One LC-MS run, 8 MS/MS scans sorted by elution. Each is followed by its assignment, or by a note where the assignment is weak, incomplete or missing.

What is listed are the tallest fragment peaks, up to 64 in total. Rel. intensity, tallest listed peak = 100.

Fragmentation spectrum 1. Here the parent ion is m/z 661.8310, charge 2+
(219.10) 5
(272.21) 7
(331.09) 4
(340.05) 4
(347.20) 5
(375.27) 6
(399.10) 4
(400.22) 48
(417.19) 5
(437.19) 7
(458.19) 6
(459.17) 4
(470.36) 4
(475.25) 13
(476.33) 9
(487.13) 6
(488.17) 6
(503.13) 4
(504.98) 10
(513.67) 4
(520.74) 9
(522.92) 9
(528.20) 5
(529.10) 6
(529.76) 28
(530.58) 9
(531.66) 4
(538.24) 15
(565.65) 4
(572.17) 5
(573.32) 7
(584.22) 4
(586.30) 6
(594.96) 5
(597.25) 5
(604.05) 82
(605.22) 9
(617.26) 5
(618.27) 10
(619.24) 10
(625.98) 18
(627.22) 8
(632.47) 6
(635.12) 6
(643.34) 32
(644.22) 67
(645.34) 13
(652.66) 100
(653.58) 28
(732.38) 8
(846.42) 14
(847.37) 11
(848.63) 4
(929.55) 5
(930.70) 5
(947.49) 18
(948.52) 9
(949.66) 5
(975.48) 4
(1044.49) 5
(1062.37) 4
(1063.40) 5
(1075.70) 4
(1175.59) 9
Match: DMQTNKEQSIK selected as M+1
ID confidence: 99%
Matched intensity: 40% | Bond coverage: 9 of 10 | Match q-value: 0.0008 | Measured neutral mass: 1321.647 Da (M+1 peak)
Assignments:
m/z 219.10: a(2)
m/z 475.25: y(4)
m/z 538.24: y(9)++
m/z 572.17: b(5)-H2O
m/z 586.30: y(5)-H2O
m/z 604.05: y(10)++
m/z 652.66: precursor-H2O++
m/z 732.38: y(6)
m/z 846.42: y(7)
m/z 847.37: b(7)
m/z 929.55: y(8)-H2O
m/z 947.49: y(8)
m/z 948.52: y(8) iso1
m/z 975.48: b(8)
m/z 1044.49: b(9)-H2O
m/z 1062.37: b(9)
m/z 1175.59: b(10)

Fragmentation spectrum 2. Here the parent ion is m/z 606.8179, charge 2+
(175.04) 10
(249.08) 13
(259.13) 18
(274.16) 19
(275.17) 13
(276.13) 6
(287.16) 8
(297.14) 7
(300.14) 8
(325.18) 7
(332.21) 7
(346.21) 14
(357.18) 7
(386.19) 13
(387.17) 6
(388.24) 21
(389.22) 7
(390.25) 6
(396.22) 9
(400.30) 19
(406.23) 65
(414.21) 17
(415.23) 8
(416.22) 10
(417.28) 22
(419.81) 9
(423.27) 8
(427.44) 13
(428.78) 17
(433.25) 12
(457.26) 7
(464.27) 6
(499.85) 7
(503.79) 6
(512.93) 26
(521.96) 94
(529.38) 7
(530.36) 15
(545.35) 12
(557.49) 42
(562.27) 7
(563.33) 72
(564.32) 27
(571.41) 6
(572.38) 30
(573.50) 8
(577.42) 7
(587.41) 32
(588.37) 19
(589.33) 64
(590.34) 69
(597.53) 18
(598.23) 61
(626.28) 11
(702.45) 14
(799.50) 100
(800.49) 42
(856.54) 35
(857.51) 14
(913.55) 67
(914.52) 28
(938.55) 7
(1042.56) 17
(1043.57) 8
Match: VAEGGPN[Deamidated]GLAAGAK
ID confidence: 98%
Matched intensity: 54% | Bond coverage: 11 of 13 | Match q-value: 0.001 | Measured neutral mass: 1211.621 Da
Assignments:
m/z 300.14: b(3)
m/z 346.21: y(4)
m/z 357.18: b(4)
m/z 386.19: a(5)
m/z 396.22: b(5)-H2O
m/z 400.30: y(5)-NH3 or y(9)++
m/z 414.21: b(5)
m/z 417.28: y(5)
m/z 428.78: y(10)++
m/z 457.26: y(11)++
m/z 512.93: y(12)-H2O++
m/z 521.96: y(12)++
m/z 530.36: y(6)
m/z 557.49: y(13)++
m/z 587.41: y(7)
m/z 598.23: precursor-H2O++
m/z 626.28: b(7)
m/z 702.45: y(8)
m/z 799.50: y(9)
m/z 800.49: y(9) iso1
m/z 856.54: y(10)
m/z 857.51: y(10) iso1
m/z 913.55: y(11)
m/z 914.52: y(11) iso1
m/z 938.55: b(11)
m/z 1042.56: y(12)
m/z 1043.57: y(12) iso1

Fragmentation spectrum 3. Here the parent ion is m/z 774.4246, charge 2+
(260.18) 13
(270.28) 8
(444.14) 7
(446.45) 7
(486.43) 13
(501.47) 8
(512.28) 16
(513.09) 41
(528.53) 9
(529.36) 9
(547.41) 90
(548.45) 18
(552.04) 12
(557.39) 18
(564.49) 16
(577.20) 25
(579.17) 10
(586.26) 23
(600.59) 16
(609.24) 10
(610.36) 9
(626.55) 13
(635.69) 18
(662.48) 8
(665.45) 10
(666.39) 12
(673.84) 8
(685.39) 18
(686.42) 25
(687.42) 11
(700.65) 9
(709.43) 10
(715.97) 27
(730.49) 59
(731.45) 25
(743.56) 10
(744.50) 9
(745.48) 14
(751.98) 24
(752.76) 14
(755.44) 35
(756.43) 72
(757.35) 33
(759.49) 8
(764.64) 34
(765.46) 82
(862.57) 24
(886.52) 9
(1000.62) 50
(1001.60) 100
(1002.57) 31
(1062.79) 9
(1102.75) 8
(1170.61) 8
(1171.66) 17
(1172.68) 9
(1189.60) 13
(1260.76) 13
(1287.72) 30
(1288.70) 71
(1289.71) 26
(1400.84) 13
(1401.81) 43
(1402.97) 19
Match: SRQ[Deamidated]IAESLDTSVIK
ID confidence: 95%
Matched intensity: 60% | Bond coverage: 9 of 13 | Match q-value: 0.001 | Measured neutral mass: 1546.835 Da
Assignments:
m/z 260.18: y(2)
m/z 446.45: y(4)
m/z 486.43: b(4)
m/z 501.47: b(9)++
m/z 529.36: a(5) or y(5)-H2O
m/z 547.41: y(5)
m/z 548.45: y(5) iso1
m/z 552.04: b(10)++
m/z 557.39: b(5)
m/z 662.48: y(6)
m/z 686.42: b(6)
m/z 687.42: b(6) iso1
m/z 745.48: a(7)
m/z 755.44: b(7)-H2O
m/z 756.43: b(7)-NH3
m/z 757.35: b(7)-NH3 iso1
m/z 765.46: precursor-H2O++
m/z 862.57: y(8)
m/z 886.52: b(8)
m/z 1001.60: b(9)
m/z 1002.57: b(9) iso1
m/z 1062.79: y(10)
m/z 1102.75: b(10)
m/z 1171.66: b(11)-H2O
m/z 1172.68: b(11)-H2O iso1
m/z 1189.60: b(11)
m/z 1287.72: y(12)-NH3
m/z 1288.70: b(12)
m/z 1289.71: b(12) iso1
m/z 1401.81: b(13)
m/z 1402.97: b(13) iso1

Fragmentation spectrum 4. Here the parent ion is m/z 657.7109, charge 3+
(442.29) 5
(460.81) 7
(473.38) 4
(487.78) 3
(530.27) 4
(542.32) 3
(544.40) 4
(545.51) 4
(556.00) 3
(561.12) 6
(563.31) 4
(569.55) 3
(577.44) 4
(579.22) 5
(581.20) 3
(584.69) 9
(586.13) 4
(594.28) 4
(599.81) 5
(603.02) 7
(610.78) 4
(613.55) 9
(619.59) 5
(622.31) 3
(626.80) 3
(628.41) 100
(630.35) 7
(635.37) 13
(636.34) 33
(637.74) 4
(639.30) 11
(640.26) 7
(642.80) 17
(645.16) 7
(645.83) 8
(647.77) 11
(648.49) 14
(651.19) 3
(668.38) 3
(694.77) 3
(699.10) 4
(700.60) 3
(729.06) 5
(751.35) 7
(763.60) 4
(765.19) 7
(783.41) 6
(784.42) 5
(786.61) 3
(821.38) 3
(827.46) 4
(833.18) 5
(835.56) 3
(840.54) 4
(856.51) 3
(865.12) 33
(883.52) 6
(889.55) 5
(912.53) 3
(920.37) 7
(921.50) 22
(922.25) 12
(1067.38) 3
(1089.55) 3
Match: KISNIRDM[Oxidation]LPVLEQVAK selected as M+1
ID confidence: 99%
Matched intensity: 16% | Bond coverage: 5 of 16 | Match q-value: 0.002 | Measured neutral mass: 1970.111 Da (M+1 peak)
Assignments:
m/z 642.80: b(11)++
m/z 786.61: y(7)
m/z 865.12: y(15)++
m/z 883.52: y(8)
m/z 921.50: y(16)++

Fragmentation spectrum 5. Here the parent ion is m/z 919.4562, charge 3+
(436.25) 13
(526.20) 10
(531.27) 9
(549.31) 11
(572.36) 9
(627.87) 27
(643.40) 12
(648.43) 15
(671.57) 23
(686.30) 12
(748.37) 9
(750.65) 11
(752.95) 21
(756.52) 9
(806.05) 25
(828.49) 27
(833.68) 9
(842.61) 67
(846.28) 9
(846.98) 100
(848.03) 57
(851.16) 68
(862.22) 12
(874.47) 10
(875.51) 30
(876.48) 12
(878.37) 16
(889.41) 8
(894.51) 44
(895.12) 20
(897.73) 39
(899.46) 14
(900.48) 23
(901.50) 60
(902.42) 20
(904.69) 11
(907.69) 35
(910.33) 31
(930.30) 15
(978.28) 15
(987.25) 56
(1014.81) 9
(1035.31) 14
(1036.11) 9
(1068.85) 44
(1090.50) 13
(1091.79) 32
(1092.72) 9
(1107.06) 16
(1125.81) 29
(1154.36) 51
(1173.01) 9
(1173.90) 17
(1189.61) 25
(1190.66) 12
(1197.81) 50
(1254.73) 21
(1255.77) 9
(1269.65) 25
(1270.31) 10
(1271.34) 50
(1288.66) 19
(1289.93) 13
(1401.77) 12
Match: LTFSGNYNASPVYSPTGQDIAFIHR selected as M+1
ID confidence: 55%
Could also be: LTFSGNYN[Deamidated]ASPVYSPTGQDIAFIHR (25%); LTFSGN[Deamidated]YNASPVYSPTGQDIAFIHR (20%)
The extra dalton could be deamidation or an isotope peak.
Measured neutral mass: 2755.347 Da (M+1 peak)
Assignments (top candidate):
m/z 436.25: y(7)++
m/z 572.36: y(4)
m/z 627.87: y(11)++
m/z 643.40: y(5)
m/z 671.57: y(12)++
m/z 752.95: y(13)++
m/z 756.52: y(6)
m/z 851.16: y(15)++
m/z 894.51: y(16)++
m/z 930.30: y(17)++
m/z 987.25: y(18)++
m/z 1068.85: y(19)++
m/z 1125.81: y(20)++
m/z 1154.36: y(21)++
m/z 1197.81: y(22)++
m/z 1254.73: y(11)
m/z 1255.77: y(11) iso1
m/z 1271.34: y(23)++

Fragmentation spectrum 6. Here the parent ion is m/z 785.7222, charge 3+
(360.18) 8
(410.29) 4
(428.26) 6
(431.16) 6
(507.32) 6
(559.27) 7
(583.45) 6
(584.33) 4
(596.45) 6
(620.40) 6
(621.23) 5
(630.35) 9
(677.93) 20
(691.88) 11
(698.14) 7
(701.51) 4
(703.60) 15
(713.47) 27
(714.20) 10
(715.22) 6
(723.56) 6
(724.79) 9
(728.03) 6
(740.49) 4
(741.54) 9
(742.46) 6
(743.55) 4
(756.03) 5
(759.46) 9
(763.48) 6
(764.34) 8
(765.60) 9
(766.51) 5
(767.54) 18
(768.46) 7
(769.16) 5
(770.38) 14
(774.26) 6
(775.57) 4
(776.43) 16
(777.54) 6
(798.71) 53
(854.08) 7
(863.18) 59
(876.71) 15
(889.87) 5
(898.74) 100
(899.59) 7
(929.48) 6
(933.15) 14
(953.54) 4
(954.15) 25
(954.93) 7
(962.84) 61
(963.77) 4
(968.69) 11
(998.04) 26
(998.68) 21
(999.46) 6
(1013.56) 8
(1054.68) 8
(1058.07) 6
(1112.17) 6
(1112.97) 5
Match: MDLAQAEGLADLIHAQSESQAR selected as M+1
ID confidence: 99%
Matched intensity: 59% | Bond coverage: 14 of 21 | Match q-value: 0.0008 | Measured neutral mass: 2354.145 Da (M+1 peak)
Assignments:
m/z 360.18: b(3)
m/z 431.16: b(4)
m/z 559.27: b(5)
m/z 620.40: y(11)++
m/z 630.35: b(6)
m/z 677.93: y(12)++
m/z 703.60: y(20)+++
m/z 713.47: y(13)++
m/z 741.54: b(7)-H2O
m/z 759.46: b(7)
m/z 770.38: y(14)++
m/z 775.57: b(15)++
m/z 798.71: y(15)++
m/z 863.18: y(16)++
m/z 876.71: y(8)
m/z 898.74: y(17)++
m/z 929.48: b(9)
m/z 962.84: y(18)++
m/z 998.04: y(19)++
m/z 1013.56: y(9)
m/z 1054.68: y(20)++
m/z 1112.17: y(21)++

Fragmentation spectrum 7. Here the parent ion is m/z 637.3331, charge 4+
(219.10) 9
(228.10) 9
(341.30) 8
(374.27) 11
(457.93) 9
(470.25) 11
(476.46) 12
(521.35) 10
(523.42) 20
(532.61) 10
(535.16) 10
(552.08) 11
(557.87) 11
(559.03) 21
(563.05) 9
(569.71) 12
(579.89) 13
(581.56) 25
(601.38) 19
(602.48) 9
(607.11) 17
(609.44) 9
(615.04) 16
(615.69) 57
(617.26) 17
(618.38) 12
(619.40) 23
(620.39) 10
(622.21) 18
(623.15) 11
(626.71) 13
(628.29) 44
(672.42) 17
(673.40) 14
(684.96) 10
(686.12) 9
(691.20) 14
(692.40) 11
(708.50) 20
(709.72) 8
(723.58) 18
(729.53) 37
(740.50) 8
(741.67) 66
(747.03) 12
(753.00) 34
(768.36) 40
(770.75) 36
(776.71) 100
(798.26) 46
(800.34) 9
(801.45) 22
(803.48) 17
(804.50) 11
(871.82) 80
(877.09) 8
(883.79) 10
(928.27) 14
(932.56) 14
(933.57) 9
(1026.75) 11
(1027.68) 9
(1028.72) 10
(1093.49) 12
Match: FAAADGGTLFLDEISELSKPHQAK selected as M+1
ID confidence: 98%
Matched intensity: 37% | Bond coverage: 8 of 23 | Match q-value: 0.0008 | Measured neutral mass: 2545.303 Da (M+1 peak)
Assignments:
m/z 219.10: b(2)
m/z 581.56: y(15)+++ or b(12)-H2O++
m/z 619.40: y(11)++ or y(16)+++
m/z 708.50: y(6)
m/z 729.53: y(20)+++
m/z 741.67: y(13)++
m/z 753.00: y(21)+++
m/z 776.71: y(22)+++ or b(22)+++
m/z 798.26: y(14)++
m/z 871.82: y(15)++
m/z 928.27: y(16)++

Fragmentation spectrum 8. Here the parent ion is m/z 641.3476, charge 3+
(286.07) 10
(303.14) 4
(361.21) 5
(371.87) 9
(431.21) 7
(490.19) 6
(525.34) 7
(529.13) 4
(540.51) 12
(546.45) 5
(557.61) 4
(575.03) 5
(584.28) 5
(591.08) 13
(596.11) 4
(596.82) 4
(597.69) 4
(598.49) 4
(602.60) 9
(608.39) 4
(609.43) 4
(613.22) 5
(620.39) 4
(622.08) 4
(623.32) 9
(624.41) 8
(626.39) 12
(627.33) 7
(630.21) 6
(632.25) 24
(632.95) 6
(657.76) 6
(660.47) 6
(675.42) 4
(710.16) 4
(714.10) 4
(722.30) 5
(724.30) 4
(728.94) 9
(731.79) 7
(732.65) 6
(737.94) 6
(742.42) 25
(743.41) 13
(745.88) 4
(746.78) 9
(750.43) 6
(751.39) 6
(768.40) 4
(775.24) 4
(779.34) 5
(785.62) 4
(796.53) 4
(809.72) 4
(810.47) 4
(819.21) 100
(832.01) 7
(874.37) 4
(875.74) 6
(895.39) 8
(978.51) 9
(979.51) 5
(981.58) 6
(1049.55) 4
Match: [Carbamyl]-EIPLLNPSAAMPTLGAAGR
ID confidence: 85%
Matched intensity: 41% | Bond coverage: 6 of 18 | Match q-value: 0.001 | Measured neutral mass: 1921.021 Da
Assignments:
m/z 286.07: b(2)
m/z 303.14: y(3)
m/z 371.87: y(8)++
m/z 431.21: y(5)
m/z 591.08: b(11)++
m/z 742.42: y(8)
m/z 743.41: y(8) iso1
m/z 746.78: b(14)++
m/z 819.21: y(17)++
m/z 978.51: b(9)
m/z 979.51: b(9) iso1
m/z 1049.55: b(10)

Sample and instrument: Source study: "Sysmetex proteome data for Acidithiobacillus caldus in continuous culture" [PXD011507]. In terms of species, the sample is from Acidithiobacillus caldus. Digested with trypsin. Spectra from LTQ Orbitrap Elite, fragmentation method CID. Expect fragment mass errors of up to 0.5 m/z.